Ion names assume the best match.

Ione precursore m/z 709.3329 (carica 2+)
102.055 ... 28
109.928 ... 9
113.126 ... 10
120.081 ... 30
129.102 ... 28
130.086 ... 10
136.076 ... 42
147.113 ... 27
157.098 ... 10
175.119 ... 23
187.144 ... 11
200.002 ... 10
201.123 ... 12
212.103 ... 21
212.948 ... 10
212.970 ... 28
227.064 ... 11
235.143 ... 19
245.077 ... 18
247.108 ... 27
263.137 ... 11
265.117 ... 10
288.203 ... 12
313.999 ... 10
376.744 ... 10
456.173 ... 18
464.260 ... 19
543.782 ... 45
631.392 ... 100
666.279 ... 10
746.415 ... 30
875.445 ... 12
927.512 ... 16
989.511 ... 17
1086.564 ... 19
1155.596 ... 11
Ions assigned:
y1 +R	175.12
y2 +L	288.20
y5 +PVF	631.39
y6 +D	746.42
y7 +E	875.45
y8 +N	989.51
y9 +P	1086.56
y9^2+	543.78
b2 +ED	245.08
y10-18	1155.60
b2-18	227.06
a1	102.06
int(PN)	212.10
int(PNED)	456.17
immonium F	120.08
Candidate sequences: {"EDSPNEDPVFLR": "very high"}
Modified residues: none
Formula: C61H92N16O23
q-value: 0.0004
Source protein: cGMP-dependent protein kinase 1 (PRKG1, P00516)
Stretches of unproven order: E1-D2, P8-F10

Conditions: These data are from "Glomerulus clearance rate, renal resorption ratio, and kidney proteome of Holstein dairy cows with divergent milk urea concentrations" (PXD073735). Source organism: Bos taurus. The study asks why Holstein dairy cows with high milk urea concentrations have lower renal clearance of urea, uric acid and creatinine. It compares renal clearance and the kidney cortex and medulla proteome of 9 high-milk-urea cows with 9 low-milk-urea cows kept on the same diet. Recorded for this sample: strain: German Holstein; material: kidney cortex and medulla; medium: total mixed ration, 15% crude protein. Enzyme used for proteolysis: trypsin. MS used: Q Exactive HF.